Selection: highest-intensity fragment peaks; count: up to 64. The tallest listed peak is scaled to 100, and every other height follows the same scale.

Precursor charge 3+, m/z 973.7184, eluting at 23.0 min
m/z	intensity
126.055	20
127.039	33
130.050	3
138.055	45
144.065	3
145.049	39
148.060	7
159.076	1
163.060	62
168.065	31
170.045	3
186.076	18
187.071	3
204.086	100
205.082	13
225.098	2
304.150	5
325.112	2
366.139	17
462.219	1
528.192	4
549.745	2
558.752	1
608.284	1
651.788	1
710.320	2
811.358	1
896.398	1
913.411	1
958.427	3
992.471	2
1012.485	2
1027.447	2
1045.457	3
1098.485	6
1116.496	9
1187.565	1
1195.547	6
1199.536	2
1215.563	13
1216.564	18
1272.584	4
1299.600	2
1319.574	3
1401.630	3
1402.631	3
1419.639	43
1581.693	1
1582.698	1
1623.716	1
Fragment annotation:
* 148.06 = y1 +E
* 205.08 = y2 +G
* 304.15 = y3 +V
* 462.22 = y5 +SA
* 992.47 = y10
* 225.10 = b2 +SH
* 913.41 = b9
* 1012.49 = b10 +V
* 130.05 = y1-H2O
* 187.07 = y2-H2O
* 138.06 = oxonium HexNAc fragment
* 144.07 = oxonium HexNAc fragment
* 168.07 = oxonium HexNAc-2H2O
* 186.08 = oxonium HexNAc-H2O
* 204.09 = oxonium HexNAc
* 366.14 = oxonium HexHexNAc
* 528.19 = oxonium Hex2HexNAc
* 710.32 = Y1(2+)
* 1216.56 = Y0
* 1419.64 = Y1
* 159.08 = internal SA
What it could be: {"SHPN[Glycan:HexNAc2Hex8]ATFSAVGE": "high"}
PTMs: an N-glycan of composition HexNAc2Hex8 on N4; Chemical formula: C116H183N17O69; Mass error: +0.0 ppm; Intensity explained: 59%; Bond coverage: 5 of 11

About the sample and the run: Species: Homo sapiens. Sample details: material: B cell receptor immunoglobulin (gel band); isotype: IgM. The protein sample was treated with Glu-C for digestion. The experiment used Orbitrap Exploris 480 as its mass spectrometer.